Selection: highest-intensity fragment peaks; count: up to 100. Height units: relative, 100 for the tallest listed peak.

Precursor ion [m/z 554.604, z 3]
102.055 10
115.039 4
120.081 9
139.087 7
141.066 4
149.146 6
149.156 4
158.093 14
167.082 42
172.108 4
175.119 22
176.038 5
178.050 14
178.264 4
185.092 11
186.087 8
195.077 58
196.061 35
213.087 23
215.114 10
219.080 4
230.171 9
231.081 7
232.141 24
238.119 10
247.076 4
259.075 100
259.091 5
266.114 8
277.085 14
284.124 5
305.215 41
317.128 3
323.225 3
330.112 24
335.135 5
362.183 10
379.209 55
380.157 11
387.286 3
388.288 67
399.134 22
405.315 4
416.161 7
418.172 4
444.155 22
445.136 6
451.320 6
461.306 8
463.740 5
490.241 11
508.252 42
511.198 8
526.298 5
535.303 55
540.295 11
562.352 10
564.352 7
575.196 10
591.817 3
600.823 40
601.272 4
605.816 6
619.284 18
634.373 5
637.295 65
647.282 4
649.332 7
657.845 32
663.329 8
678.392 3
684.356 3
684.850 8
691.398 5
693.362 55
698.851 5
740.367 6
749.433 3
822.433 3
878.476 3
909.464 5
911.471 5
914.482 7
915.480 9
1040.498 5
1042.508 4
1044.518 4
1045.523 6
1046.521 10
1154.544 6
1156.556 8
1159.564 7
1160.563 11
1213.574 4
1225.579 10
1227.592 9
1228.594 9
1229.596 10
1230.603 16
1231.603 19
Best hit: EM(ox)ANMK(tmtpro)EEFGR
Chance of being right: 0.99
PTMs: oxidation on M2 and a TMTpro tag on K6 | Molecular formula: C63[13C]7H113N17[15N]2O23S2 | Theoretical neutral mass: 1660.7874 Da | Share of listed intensity explained: 57% | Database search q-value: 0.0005 | Source protein: Myosin-6 (Myh6, Q02566)
Peak identities:
a1+	102.055
imm. F	120.081
y1-NH3+	158.093
y1+	175.119
int. AN	186.087
b2-CH4SO+	213.087
y2-NH3+	215.114
int. M(ox)A	219.080
y2+	232.141
b2-H2O+	259.075
int. EE	259.091
b2+	277.085
b3-CH4SO+	284.124
tag ion	305.215
int. ANM	317.128
b3-H2O+	330.112
y3-NH3+	362.183
y3+	379.209
b4-H2O+	444.155
b4-NH3+	445.136
y4-H2O+	490.241
y4+	508.252
y6-H2O++	526.298
y6++	535.303
int. K(tmtpro)E	562.352
int. MK(tmtpro)	564.352
b5-H2O+	575.196
y7-H2O++	591.817
y7++	600.823
y5-H2O+	619.284
y5+	637.295
y8-NH3++	649.332
y8++	657.845
int. NMK(tmtpro)	678.392
y9-H2O++	684.356
y9-NH3++	684.850
int. K(tmtpro)EE	691.398
y9++	693.362
int. ANMK(tmtpro)	749.433
int. MK(tmtpro)EE	822.433
b7+	1154.544

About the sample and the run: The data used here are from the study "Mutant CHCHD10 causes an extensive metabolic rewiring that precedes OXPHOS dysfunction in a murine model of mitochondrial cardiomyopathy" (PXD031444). The sample under study is from Mus musculus. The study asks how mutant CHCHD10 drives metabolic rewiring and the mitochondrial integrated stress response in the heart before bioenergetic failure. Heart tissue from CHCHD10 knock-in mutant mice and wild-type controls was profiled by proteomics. Sample conditions: material: heart. Cleaved with trypsin. Recorded with HCD fragmentation (instrument: Orbitrap Fusion Lumos).